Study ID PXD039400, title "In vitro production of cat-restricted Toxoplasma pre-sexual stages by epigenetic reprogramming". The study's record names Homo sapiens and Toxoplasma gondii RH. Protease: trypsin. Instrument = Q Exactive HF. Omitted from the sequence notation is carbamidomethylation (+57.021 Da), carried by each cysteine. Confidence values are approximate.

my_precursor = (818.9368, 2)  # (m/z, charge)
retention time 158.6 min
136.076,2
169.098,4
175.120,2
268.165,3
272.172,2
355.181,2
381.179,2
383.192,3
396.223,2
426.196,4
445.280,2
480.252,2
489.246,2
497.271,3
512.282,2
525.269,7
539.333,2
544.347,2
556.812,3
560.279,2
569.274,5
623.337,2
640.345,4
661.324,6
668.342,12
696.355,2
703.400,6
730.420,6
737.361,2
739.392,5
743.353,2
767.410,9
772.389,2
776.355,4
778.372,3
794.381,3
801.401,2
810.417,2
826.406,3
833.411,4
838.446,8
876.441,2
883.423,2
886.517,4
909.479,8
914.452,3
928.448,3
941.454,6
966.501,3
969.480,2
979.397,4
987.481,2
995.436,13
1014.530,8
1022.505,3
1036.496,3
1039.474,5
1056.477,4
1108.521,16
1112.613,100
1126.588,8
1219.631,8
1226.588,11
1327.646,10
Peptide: GAEPAVPEGVWVVAAGK, 0.90
Modified residues: none | Chemical formula: C75H117N19O22 | Error: -1.8 ppm | Intensity explained: 42% | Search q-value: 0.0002 | Taxon: Toxoplasma gondii | Residues whose order the peaks leave open: G1-A5, P7-E8, G9-V10, V13-K17
Fragment assignments:
445.280 → y5
544.347 → y6
730.420 → y7
886.517 → y9
1112.613 → y11
556.812 → y11 2+
426.196 → b5
525.269 → b6
497.271 → a6
268.165 → internal-PAV
383.192 → internal-VPEG
569.274 → internal-PEGVW
668.342 → internal-PEGVWV